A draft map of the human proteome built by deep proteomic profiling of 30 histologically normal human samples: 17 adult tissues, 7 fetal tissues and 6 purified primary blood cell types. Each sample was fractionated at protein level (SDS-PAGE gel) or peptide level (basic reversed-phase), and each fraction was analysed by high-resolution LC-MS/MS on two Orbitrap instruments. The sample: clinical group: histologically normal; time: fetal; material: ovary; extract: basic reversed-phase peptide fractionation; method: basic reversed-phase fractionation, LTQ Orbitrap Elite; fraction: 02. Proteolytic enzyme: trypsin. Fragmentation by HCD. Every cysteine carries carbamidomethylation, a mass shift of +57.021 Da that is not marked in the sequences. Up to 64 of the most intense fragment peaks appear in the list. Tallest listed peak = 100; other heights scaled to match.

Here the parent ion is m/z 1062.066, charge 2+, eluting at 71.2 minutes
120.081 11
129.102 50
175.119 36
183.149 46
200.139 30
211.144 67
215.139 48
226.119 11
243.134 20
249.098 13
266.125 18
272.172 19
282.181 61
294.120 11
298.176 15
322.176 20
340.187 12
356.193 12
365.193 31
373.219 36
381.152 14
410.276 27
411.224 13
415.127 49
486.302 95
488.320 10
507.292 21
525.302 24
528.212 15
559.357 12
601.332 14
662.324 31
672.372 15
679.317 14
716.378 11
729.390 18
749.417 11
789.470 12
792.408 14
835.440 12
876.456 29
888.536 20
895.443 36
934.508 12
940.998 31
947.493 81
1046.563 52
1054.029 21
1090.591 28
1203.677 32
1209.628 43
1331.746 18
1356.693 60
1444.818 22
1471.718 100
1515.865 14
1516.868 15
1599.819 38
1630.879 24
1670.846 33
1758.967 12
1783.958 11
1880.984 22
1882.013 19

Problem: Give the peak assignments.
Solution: y1 +R at 175.119, y3 +PT at 373.219, y4 +L at 486.302, y5 +D at 601.332, y6 +Q at 729.390, y7 +F at 876.456, y8 +A at 947.493, y9 +V at 1046.563, y10 +Y at 1209.628, y11 +F at 1356.693, y12 +D at 1471.718, y13 +K at 1599.819, y14 +A at 1670.846, y16 +PL at 1880.984, y16++ at 940.998, b2 +EI at 243.134, b3 +P at 340.187, y3-NH3 at 356.193, b3-H2O at 322.176, b7-H2O at 749.417, a2 at 215.139, internal IP-CO at 183.149, internal AK at 200.139, internal IP at 211.144, internal PLA at 282.181, internal PLAK at 410.276, internal PLAKD at 525.302, internal PLAKDF at 672.372, F immonium at 120.081

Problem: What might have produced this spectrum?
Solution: EIPLAKDFYVAFQDLPTR (high, 99%)